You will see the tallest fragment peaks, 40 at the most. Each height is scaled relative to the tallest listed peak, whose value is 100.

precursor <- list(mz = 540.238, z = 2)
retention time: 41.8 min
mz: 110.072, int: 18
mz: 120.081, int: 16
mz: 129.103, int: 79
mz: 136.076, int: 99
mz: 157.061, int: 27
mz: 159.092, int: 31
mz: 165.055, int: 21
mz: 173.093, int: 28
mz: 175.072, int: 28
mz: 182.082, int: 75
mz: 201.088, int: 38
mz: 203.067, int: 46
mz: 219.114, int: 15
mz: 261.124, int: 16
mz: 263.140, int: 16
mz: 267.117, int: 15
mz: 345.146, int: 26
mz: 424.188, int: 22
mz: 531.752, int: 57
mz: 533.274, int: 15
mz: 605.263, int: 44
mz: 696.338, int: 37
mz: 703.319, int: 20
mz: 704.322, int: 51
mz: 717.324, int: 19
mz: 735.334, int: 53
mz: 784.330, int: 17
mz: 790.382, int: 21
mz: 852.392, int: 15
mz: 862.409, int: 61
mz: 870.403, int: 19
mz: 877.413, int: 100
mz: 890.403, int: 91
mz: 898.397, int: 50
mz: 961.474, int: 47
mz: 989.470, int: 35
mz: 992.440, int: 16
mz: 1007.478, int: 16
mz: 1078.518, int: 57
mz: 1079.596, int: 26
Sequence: SDSGKPYYY 0.99
PTMs: none
Elemental formula: C50H66N10O17
Species: Homo sapiens
Observed mass: 1078.461 Da
Order not fixed by the main ion series: G4-K5, P6-Y7
Fragment ions: 136.076 is immonium Y, 175.072 is a2+, 182.082 is y1+, 203.067 is b2+, 345.146 is y2+, 424.188 is internal PYY, 605.263 is y4+, 717.324 is b7-H2O+, 735.334 is b7+, 790.382 is y6+, 870.403 is a8+, 877.413 is y7+, 898.397 is b8+, 992.440 is y8+

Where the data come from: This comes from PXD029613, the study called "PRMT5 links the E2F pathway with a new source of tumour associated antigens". The sample was prepared from Homo sapiens. The sample: strain: HCT116; material: colon cancer cells. No protease was added before measurement. Instrument used: Orbitrap Fusion Lumos.